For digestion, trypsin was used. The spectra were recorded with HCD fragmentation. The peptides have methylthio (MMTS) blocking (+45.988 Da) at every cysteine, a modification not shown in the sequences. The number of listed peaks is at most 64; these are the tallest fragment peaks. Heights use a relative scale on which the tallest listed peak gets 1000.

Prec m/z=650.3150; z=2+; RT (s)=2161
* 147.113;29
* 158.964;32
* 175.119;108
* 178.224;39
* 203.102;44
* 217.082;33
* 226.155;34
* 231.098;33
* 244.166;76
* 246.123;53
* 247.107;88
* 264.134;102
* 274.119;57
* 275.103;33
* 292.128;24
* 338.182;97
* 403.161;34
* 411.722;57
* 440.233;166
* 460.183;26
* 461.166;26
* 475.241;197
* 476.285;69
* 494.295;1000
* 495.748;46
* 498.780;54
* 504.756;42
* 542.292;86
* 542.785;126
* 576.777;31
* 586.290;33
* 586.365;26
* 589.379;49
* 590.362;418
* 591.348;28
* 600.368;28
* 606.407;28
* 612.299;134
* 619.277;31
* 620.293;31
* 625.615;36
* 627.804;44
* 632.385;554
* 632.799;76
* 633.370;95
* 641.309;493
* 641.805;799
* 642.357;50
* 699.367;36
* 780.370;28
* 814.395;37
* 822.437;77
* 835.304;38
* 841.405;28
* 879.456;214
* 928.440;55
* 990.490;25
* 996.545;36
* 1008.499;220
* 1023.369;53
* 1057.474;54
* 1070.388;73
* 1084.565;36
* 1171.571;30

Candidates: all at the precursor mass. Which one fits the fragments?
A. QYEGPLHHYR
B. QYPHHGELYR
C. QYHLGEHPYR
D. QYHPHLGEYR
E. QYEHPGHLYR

Answer: A

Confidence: 99%
Interpreted peaks:
- precursor-NH3++, 641.805
- precursor-H2O++, 641.309
- y(8), 1008.499
- y(7), 879.456
- y(3), 475.241
- y(7)++, 440.233
- y(4), 612.299
- y(1), 175.119
- a(2), 264.134
- y(2), 338.182
- y(6), 822.437
- b(2)-H2O, 274.119
- y(6)++, 411.722
- y(8)-H2O++, 495.748
- y(8)++, 504.756
- b(3)-H2O, 403.161
- b(2)-NH3, 275.103
- y(9)++, 586.290
- y(9), 1171.571
- b(4)-NH3, 461.166
- b(4)-H2O, 460.183
- y(8)-H2O, 990.490
- b(2), 292.128